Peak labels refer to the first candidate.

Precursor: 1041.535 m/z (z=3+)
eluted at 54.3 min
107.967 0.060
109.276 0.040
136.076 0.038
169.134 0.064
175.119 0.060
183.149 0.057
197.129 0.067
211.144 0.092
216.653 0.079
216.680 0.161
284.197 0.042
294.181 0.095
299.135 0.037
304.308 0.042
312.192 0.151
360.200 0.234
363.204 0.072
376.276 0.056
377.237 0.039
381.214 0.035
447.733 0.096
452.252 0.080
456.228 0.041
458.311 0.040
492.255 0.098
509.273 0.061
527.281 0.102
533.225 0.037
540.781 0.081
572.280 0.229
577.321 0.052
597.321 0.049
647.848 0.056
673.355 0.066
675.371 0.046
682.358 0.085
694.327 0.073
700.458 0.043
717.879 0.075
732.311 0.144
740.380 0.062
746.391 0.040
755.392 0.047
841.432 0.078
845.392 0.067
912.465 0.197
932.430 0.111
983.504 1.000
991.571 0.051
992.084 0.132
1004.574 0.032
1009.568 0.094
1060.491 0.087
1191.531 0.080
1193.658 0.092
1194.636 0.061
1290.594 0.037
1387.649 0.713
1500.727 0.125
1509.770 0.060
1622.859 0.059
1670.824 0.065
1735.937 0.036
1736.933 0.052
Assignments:
  175.119 y1 +R
  360.200 y3 +GQ
  572.280 y5 +PD
  732.311 y6 +C(+57.02)
  845.392 y7 +L
  932.430 y8 +S
  1060.491 y9 +Q
  1191.531 y10 +M
  1290.594 y11 +V
  1387.649 y12 +P
  694.327 y12^2+
  1500.727 y13 +L
  1670.824 y15 +GI
  577.321 b3 +(+229.16)-EAF
  740.380 b4 +Y
  841.432 b5 +T
  912.465 b6 +A
  983.504 b7 +A
  1193.658 b9 +PL
  1509.770 b13
  1622.859 b14 +I
  1735.937 b15 +L
  169.134 PV-CO internal
  183.149 PL-CO internal
  197.129 PV internal
  211.144 PL internal
  284.197 GIL internal
  294.181 PLT-H2O internal
  312.192 PLT internal
  456.228 PVMQ internal
  527.281 PLTSAG internal
  136.076 immonium Y
  1736.933 b15 isotope
Possible identities:
1) (+229.16)-EAFYTAAPLTSAGILPVMQSLC(+57.02)PDGQR: 99%
Elemental formula: C135[13C]4H221N34[15N]O42S2
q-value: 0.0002
Source protein: ATP-binding cassette sub-family A member 2 (Abca2, Q9ESR9)
Residues: 53-79
Measured neutral mass: 3121.583 Da

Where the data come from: The sample derives from Rattus norvegicus. Adenohypophysis lysed in 8 M urea, reduced, alkylated, trypsin digested, TMT labelled, high-pH reverse-phase fractionated, IMAC phosphopeptide enrichment; EASY-nLC 1200 nanoLC coupled to Q Exactive HF-X, DDA, MaxQuant. Sample details: material: adenohypophysis; multiplexed conditions: negative control and GnRH (gonadorelin) treated. The protease here was trypsin. These are HCD spectra.